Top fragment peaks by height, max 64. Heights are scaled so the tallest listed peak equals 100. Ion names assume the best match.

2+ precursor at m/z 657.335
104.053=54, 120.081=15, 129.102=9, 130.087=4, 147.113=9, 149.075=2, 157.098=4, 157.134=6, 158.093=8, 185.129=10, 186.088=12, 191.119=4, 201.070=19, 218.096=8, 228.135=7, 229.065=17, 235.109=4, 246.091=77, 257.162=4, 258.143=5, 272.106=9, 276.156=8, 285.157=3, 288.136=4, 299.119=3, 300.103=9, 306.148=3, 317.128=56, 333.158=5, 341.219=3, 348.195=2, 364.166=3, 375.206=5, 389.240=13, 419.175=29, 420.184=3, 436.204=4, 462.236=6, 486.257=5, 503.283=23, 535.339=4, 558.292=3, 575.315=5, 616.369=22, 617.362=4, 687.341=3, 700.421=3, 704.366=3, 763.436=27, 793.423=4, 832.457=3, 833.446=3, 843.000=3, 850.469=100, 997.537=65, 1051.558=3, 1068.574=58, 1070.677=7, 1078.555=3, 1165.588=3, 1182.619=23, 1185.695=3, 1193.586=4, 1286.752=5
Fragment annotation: y7 = 850.469, b2 = 246.091, y8 = 997.537, y9 = 1068.574, b3 = 317.128, Imm-M = 104.053, y6 = 763.436, y10 = 1182.619, y4 = 503.283, y5 = 616.369, b2-NH3 = 229.065, Imm-F = 120.081, y3 = 389.240, internal NA = 186.088, y1-H2O = 129.102, y1 = 147.113, b3-NH3 = 300.103, internal NA-CO = 158.093, a2 = 218.096, y2 = 276.156, internal LN = 228.135, internal SFLN = 462.236, y2-H2O = 258.143, y4-NH3 = 486.257, internal FLN = 375.206, internal NAF = 333.158, internal AFS-H2O = 288.136, internal FS = 235.109, y1-NH3 = 130.087, y7-H2O = 832.457, y7-NH3 = 833.446, y9-NH3 = 1051.558, internal LNL = 341.219, internal AFS = 306.148, y10-NH3 = 1165.588, b3-H2O = 299.119, internal SFL = 348.195
Proposed sequence: MNAFSFLNLEK
Match probability: 99%
Modified residues: none
Molecular formula: C60H92N14O17S
Explained intensity: 81%
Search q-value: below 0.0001

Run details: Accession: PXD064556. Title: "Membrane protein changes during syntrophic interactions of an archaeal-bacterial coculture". The study covers Nitratidesulfovibrio vulgaris str. Hildenborough and Methanococcus maripaludis S2. Recorded for this sample: treatment: monoculture; material: whole cells; medium: CCMA medium, anaerobic, 37 °C; time: stationary phase. The protein sample was treated with trypsin for digestion. How were the spectra acquired? On Orbitrap Exploris 480, using HCD.